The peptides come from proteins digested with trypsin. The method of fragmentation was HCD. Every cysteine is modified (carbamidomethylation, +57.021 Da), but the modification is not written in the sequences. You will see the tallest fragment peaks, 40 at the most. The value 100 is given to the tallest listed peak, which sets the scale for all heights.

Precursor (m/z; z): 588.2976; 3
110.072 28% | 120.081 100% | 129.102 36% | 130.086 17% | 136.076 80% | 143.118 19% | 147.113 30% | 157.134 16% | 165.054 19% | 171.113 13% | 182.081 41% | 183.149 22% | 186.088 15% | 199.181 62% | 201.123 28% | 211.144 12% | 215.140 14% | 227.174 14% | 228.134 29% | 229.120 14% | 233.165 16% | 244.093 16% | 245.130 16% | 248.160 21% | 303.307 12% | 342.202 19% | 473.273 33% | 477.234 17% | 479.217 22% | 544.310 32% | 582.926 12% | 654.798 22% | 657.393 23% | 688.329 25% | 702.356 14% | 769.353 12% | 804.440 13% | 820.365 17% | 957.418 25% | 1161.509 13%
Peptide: ILDIFGFHDVESQDK
Confidence in the match: highly likely, 90%
Chemical formula: C80H119N19O26
Calculated mass: 1761.8574 Da
Mass error: +7.7 ppm
Matched intensity: 43%
Backbone bonds with an ion: 8 of 14
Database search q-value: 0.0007
Neutral mass: 1761.871 Da
What each peak is: imm(H) (110.07), imm(F) (120.08), y1-H2O+ (129.10), y1-NH3+ (130.09), y1+ (147.11), a2+ (199.18), b2+ (227.17), b3+ (342.20), y4+ (477.23), y8++ (479.22), y11++ (654.80), y7+ (820.37), y8+ (957.42), y10+ (1161.51)